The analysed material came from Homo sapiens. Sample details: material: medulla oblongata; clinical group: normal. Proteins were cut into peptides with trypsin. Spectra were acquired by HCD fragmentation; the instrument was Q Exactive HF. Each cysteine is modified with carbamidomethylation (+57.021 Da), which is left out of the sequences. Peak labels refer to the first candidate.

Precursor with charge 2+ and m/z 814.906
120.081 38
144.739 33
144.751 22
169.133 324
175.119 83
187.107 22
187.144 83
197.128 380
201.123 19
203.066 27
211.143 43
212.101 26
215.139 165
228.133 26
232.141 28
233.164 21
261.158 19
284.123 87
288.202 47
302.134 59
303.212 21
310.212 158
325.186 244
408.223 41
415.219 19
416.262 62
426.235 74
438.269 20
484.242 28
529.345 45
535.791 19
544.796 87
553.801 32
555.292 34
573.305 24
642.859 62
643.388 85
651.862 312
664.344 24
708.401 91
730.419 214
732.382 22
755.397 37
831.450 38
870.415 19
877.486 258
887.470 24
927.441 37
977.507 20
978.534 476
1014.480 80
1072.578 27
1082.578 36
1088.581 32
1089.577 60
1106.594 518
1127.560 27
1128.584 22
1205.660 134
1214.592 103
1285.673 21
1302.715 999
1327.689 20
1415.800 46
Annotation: {"y1": 175.12, "b2": 203.07, "y2": 232.14, "b3-18": 284.12, "b3": 302.13, "b4": 415.22, "b5-18": 484.24, "y12^2": 664.34, "y6": 755.40, "y8": 927.44, "y9": 1014.48, "y10": 1127.56, "y11": 1214.59, "y12": 1327.69}
Candidate peptides:
1) DSVISLSGDHCIIGR (confidence 90%)
PTMs: only the fixed ones | Molecular formula: C67H113N21O24S | Explained intensity: 10% | Backbone bonds with an ion: 9 of 14 | Protein match: Superoxide dismutase [Cu-Zn] (SOD1, P00441) | Protein's organism: Homo sapiens | Measured neutral mass: 1627.797 Da | Residues the ladder does not order: D1-S2, G8-D9, H10-I13